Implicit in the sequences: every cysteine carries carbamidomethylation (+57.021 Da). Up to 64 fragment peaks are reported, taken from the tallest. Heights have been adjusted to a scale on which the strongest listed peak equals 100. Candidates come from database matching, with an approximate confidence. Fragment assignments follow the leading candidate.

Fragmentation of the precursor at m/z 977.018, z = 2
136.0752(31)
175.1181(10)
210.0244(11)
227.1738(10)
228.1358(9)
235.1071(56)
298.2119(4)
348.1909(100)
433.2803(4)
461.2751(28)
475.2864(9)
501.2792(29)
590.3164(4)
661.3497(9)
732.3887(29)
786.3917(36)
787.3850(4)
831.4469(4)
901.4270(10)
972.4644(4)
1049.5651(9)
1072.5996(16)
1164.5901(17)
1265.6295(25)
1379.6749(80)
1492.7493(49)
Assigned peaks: 475.2864 [y(4)], 590.3164 [y(5) +D], 661.3497 [y(6) +A], 732.3887 [y(7) +A], 831.4469 [y(8) +V], 1049.5651 [y(10) +AF], 1164.5901 [y(11) +D], 1265.6295 [y(12) +T], 1379.6749 [y(13) +N], 1492.7493 [y(14) +L], 235.1071 [b(2) +YA], 348.1909 [b(3) +L], 461.2751 [b(4) +L], 433.2803 [a(4)], 227.1738 [int(LL)], 228.1358 [int(LN)], 298.2119 [int(ALL)], 136.0752 [imm. Y]
Candidate sequences:
1) YALLLNTDAFVAADSLQK, 0.99
Modified residues: none
Molecular formula: C89H141N21O28
Calculated mass: 1952.0255 Da
Intensity explained: 80%
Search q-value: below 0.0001
Source protein: Glycosyl transferase (PP_3135, Q88I66)
Position in protein: 85-102
Protein's organism: Pseudomonas putida
Order not shown by the fragments: Y1-A2, A9-F10, S15-K18

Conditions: Species: Pseudomonas putida KT2440. Recorded for this sample: strain: PaW85 (KT2440 isogenic); material: whole cells; genotype: rluA deletion; medium: M9 glucose + casamino acids; time: mid-log phase. Digestion protease: trypsin. Measured on LTQ Orbitrap XL.